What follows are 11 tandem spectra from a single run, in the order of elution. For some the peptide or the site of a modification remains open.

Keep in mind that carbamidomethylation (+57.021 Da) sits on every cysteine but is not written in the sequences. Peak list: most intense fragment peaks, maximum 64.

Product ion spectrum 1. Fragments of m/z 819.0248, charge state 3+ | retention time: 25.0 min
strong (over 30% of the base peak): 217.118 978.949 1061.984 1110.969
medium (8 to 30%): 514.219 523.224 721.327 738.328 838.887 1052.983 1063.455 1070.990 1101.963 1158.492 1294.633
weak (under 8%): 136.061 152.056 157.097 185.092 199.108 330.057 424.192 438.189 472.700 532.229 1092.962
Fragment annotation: y2 +PT 217.118 | b2 +SP 185.092 | b5 +QNS 514.219 | b8++ +HSH 438.189 | b10 +ST 1063.455 | b10++ 532.229 | b16++ 838.887 | y2-H2O 199.108 | y13-H3PO4 1294.633 | b9-H2O++ 472.700 | b10-H2O++ 523.224 | b19-H3PO4++ 978.949 | b21-H3PO4++ 1070.990 | b21-H2O++ 1110.969 | a2 157.097
Match: SPQNSHSHSTPSSSVRPNS(ph)PSPT (75%) or SPQNSHSHSTPSSSVRPNSPS(ph)PT (5%)

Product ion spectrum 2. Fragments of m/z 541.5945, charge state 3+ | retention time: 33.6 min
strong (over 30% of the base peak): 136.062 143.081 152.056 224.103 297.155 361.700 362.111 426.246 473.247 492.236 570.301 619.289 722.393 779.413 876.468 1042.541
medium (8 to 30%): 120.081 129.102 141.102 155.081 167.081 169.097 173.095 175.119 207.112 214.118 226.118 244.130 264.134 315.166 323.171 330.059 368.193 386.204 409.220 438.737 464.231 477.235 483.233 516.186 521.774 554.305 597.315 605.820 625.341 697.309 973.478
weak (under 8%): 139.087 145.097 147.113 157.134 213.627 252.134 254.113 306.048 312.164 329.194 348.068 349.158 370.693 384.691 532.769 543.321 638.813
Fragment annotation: y1 +R 175.119 | y3 +GP 329.194 | y4 +P 426.246 | y4++ 213.627 | y5 +Q 554.305 | y6 +A 625.341 | y7 +P 722.393 | y7++ 361.700 | y8 +G 779.413 | y9 +P 876.468 | y9++ 438.737 | y12++ +PPS(ph) 619.289 | b2 +AA 143.081 | b3 +A 214.118 | b4 +T 315.166 | b5 +A 386.204 | y3-NH3 312.164 | y4-NH3 409.220 | y10-H3PO4++ 473.247 | y11-H3PO4 1042.541 | y11-H3PO4++ 521.774 | y12-H3PO4++ 570.301 | y13-H3PO4++ 605.820 | b4-H2O 297.155 | b5-H2O 368.193 | internal AP-CO 141.102 | internal PG 155.081 | internal AP 169.097 | internal QP 226.118 | internal AAT 244.130 | internal PGP 252.134 | internal PGPA 323.171 | internal PPS(ph) 362.111 | internal PPS(ph)PG 516.186
Match: AAATAPPS(ph)PGPAQPGPR (99%)

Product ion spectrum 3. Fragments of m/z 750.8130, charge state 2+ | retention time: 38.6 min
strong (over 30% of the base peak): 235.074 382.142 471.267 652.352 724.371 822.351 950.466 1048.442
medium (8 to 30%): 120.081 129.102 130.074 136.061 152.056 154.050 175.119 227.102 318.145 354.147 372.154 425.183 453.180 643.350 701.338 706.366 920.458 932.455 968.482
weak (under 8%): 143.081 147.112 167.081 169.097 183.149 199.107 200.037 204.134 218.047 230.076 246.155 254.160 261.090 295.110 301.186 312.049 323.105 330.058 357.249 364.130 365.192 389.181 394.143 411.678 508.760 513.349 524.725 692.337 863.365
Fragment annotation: y1 +R 175.119 | y2 +A 246.155 | y5 +PGA 471.267 | y8 +PSS(ph) 822.351 | y8++ 411.678 | y10 +PE 1048.442 | y10++ 524.725 | b2 +SM(ox) 235.074 | b3 +F 382.142 | b4 +A 453.180 | b8 863.365 | y8-H3PO4 724.371 | y10-H3PO4 950.466 | b3-CH4SO 318.145 | b3-H2O 364.130 | b4-CH4SO 389.181 | a3 354.147 | a4 425.183 | internal AA 143.081 | internal AP 169.097 | internal PE-CO 199.107 | internal PE 227.102 | internal M(ox)F 295.110 | immonium F 120.081
Match: SM(ox)FAPEPSS(ph)PGAAR (90%) or SM(ox)FAPEPS(ph)SPGAAR (10%)

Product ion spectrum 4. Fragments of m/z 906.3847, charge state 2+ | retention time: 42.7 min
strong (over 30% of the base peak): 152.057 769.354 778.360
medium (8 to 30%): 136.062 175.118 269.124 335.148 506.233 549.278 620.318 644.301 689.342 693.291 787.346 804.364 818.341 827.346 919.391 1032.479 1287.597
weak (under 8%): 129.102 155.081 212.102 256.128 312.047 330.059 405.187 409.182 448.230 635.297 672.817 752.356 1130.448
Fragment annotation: y1 +R 175.118 | y2 +C 335.148 | y3 +I 448.230 | y4 +T 549.278 | y5 +A 620.318 | y9 1130.448 | y12++ +PGT 693.291 | y16++ 827.346 | b3 +SAP 256.128 | y6-H3PO4 689.342 | y7-H3PO4 804.364 | y8-H3PO4 919.391 | y9-H3PO4 1032.479 | y12-H3PO4 1287.597 | y12-H3PO4++ 644.301 | y13-H3PO4++ 672.817 | y16-H3PO4++ 778.360 | y16-H2O++ 818.341 | b6-H2O 409.182 | b7-H2O 506.233 | internal PG 155.081 | internal PGG 212.102 | internal PGGG 269.124
Match: SAPGGGPGTLDDS(ph)ATICR (99%)

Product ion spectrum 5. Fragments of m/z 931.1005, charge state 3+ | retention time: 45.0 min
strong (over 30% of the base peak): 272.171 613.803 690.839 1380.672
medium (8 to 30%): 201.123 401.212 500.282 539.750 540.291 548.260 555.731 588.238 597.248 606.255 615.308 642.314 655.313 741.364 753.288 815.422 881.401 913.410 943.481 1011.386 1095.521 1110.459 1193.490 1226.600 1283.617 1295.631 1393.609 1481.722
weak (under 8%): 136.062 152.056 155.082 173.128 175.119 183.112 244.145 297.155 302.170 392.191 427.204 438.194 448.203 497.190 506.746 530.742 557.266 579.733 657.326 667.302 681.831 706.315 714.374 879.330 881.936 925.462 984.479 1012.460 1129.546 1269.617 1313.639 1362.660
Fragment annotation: y1 +R 175.119 | y2 +P 272.171 | y3 +E 401.212 | y4 +V 500.282 | y5 +D 615.308 | y6 +V 714.374 | y7 +T 815.422 | y8 +Q 943.481 | y10 +GE 1129.546 | y11 +P 1226.600 | y11++ 613.803 | y12 +G 1283.617 | y12++ 642.314 | y13 +P 1380.672 | y13++ 690.839 | y14 +T 1481.722 | y14++ 741.364 | b6 753.288 | b9 +GSN 1011.386 | b10 +V 1110.459 | b10++ 555.731 | b11++ +T 606.255 | b13++ +VT 706.315 | y13-H2O 1362.660 | y13-H2O++ 681.831 | b4-H3PO4 427.204 | b5-H3PO4 540.291 | b6-H3PO4 655.313 | b8-H2O 879.330 | b9-H3PO4 913.410 | b9-H2O++ 497.190 | b10-H3PO4++ 506.746 | b11-H2O 1193.490 | b11-H3PO4++ 557.266 | b11-H2O++ 597.248 | b13-H3PO4 1313.639 | b13-H2O 1393.609 | b13-H3PO4++ 657.326 | internal PG 155.082 | internal VT-CO 173.128 | internal VT-H2O 183.112 | internal VT 201.123 | internal TVT 302.170 | internal PGPGE 438.194
Match: RSNS(ph)IDGSNVTVTPGPGEQTVDVEPR (65%) or RS(ph)NSIDGSNVTVTPGPGEQTVDVEPR (35%)

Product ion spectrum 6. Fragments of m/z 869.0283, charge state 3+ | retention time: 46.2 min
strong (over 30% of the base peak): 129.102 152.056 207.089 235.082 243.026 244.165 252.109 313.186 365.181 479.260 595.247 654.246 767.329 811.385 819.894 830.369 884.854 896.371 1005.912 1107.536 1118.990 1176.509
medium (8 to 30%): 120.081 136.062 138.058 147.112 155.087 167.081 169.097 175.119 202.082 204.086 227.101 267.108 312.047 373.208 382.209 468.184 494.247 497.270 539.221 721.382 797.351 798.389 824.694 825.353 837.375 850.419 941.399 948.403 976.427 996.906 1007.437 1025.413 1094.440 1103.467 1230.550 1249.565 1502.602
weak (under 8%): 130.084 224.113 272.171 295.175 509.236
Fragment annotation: y1 +K 147.112 | y2 +P 244.165 | y5 +PSS(ph) 595.247 | y7 +LE 837.375 | y9 +HE 1103.467 | y16++ 976.427 | b2 +HN 252.109 | b4 +SE 468.184 | b5 +A 539.221 | b6 +D 654.246 | b7 +L 767.329 | b8 +E 896.371 | b9 +E 1025.413 | b13 1502.602 | b15++ +HE 884.854 | b16++ +L 941.399 | b17++ +E 1005.912 | y1-H2O 129.102 | y1-NH3 130.084 | y3-H3PO4 313.186 | y5-H3PO4 497.270 | y8-H2O 948.403 | b2-NH3 235.082 | b10-H2O 1094.440 | b17-H2O++ 996.906 | a2 224.113 | internal NS 202.082 | internal EP 227.101 | internal EH 267.108 | internal EHEL 509.236 | immonium F 120.081
Match: HNSEADLEESFNEHELEPSS(ph)PK (98%)

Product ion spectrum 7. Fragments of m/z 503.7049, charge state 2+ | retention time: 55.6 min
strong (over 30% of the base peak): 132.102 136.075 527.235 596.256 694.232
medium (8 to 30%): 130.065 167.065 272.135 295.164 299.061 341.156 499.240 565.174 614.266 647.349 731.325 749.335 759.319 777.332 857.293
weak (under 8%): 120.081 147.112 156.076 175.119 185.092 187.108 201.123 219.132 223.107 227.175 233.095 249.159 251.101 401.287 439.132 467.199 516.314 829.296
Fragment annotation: y1 +I 132.102 | y2 +Y 295.164 | b2 +RD 272.135 | b3 +S(ph) 439.132 | b3-H3PO4 341.156 | b4-H3PO4 527.235 | b5-H3PO4 614.266 | b5-H2O 694.232 | b6-H3PO4 777.332 | b6-H2O 857.293 | internal SY-CO 223.107 | internal SY 251.101 | immonium Y 136.075
Match: RDS(ph)WSYI (99%)

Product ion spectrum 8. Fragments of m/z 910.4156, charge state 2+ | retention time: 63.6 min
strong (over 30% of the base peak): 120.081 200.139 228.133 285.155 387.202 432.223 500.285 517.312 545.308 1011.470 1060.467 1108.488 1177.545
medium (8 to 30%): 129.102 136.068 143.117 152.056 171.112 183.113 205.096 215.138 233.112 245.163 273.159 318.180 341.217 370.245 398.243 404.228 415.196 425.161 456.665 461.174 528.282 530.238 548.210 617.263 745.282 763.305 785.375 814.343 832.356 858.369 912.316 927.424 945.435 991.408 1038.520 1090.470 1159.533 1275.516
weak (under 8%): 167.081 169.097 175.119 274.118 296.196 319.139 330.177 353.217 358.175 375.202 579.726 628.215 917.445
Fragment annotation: y2 +DV 233.112 | y7 785.375 | y9 +PE 1011.470 | y11 +PS(ph) 1275.516 | b2 +FG 205.096 | b3 +I 318.180 | b4 +N 432.223 | b5 +I 545.308 | y11-H3PO4 1177.545 | b4-NH3 415.196 | b5-NH3 528.282 | a4 404.228 | a5 517.312 | internal GIN 285.155 | internal INI 341.217 | immonium F 120.081
Match: FGINIPS(ph)PEHSNTIDV (90%)

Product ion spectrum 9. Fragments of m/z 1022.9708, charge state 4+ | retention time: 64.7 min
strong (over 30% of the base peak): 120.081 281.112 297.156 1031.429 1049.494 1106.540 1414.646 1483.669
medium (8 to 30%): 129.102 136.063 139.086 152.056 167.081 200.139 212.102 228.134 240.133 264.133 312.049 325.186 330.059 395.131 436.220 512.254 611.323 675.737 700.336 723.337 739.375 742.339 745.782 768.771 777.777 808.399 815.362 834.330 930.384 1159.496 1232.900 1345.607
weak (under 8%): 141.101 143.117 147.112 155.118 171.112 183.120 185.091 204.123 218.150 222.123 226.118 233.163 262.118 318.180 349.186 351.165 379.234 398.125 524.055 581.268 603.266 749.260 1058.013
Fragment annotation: y1 +K 147.112 | y2 +A 218.150 | y3 +M 349.186 | y4 +S 436.220 | y7 +SYE 815.362 | y8 +D 930.384 | y9 +T 1031.429 | y10 +Q 1159.496 | y13 +PNI 1483.669 | y13++ 742.339 | y24++ 1414.646 | b2 +NL 228.134 | b3 +S(ph) 395.131 | y1-H2O 129.102 | b3-H3PO4 297.156 | b8-H3PO4 808.399 | a2 200.139 | internal PS-H2O 167.081 | internal PS 185.091 | internal PN 212.102 | internal IPN 325.186 | internal PPSMV 512.254 | internal PPSMVV 611.323 | immonium F 120.081
Match: NLS(ph)PPSMVVQKPDYLNDFTHEIPNIQTDSYESMAK (90%)

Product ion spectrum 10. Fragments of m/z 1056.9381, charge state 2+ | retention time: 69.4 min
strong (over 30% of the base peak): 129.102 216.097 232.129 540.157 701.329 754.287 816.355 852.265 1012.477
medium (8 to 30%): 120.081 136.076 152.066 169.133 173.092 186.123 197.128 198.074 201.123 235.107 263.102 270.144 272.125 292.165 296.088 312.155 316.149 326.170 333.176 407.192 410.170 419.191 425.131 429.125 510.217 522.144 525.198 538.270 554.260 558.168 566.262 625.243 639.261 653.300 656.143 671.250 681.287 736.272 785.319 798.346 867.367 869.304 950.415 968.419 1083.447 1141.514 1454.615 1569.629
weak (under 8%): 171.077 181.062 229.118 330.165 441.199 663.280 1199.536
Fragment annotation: y2 +NV 232.129 | y3 +T 333.176 | b2 +YK 292.165 | b3 +D 407.192 | b4 +F 554.260 | b5 +F 701.329 | b6 +D 816.355 | b8 +PV 1012.477 | b9 +E 1141.514 | y3-NH3 316.149 | y11-H3PO4 1199.536 | b6-H2O 798.346 | b11-H3PO4++ 663.280 | b12-H3PO4 1454.615 | b13-H3PO4 1569.629 | b13-H3PO4++ 785.319 | internal DPV 312.155 | internal PVE 326.170 | internal DIT 330.165 | internal DFF 410.170 | internal DPVE 441.199 | internal DFFD 525.198 | immonium F 120.081 | immonium Y 136.076
Match: YKDFFDPVES(ph)DEDITNV (99%)

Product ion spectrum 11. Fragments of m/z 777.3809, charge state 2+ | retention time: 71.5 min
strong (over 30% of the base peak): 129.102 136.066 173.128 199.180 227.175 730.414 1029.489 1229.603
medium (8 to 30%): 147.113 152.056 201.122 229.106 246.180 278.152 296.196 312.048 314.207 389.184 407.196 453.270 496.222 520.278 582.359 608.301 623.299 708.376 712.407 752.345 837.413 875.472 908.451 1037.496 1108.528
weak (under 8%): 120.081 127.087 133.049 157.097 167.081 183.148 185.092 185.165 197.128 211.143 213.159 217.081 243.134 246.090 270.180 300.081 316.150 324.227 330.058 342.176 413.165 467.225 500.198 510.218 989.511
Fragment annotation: y1 +K 147.113 | y2 +M 278.152 | y3 +E 407.196 | y4 +L 520.278 | y6 +PL 730.414 | b2 +IL 227.175 | b3 +S 314.207 | y1-H2O 129.102 | y3-H2O 389.184 | y6-H2O 712.407 | y9-H3PO4 1029.489 | y11-H3PO4 1229.603 | b3-H2O 296.196 | a2 199.180 | internal LS-CO 173.128 | internal PL-CO 183.148 | internal LS 201.122 | internal PL 211.143 | internal LE 243.134 | internal SLD 316.150 | internal PLL 324.227 | internal PLLE 453.270
Match: ILSLDS(ph)DPLLEMK (99%)

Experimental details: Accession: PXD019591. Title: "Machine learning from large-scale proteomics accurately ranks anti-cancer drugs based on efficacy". The specimen is from Homo sapiens. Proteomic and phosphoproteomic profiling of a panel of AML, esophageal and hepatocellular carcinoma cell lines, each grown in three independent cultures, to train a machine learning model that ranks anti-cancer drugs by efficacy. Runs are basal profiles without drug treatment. Conditions of this sample: material: cancer cell line. Cleaved with trypsin. The experiment used Q Exactive Plus as its mass spectrometer.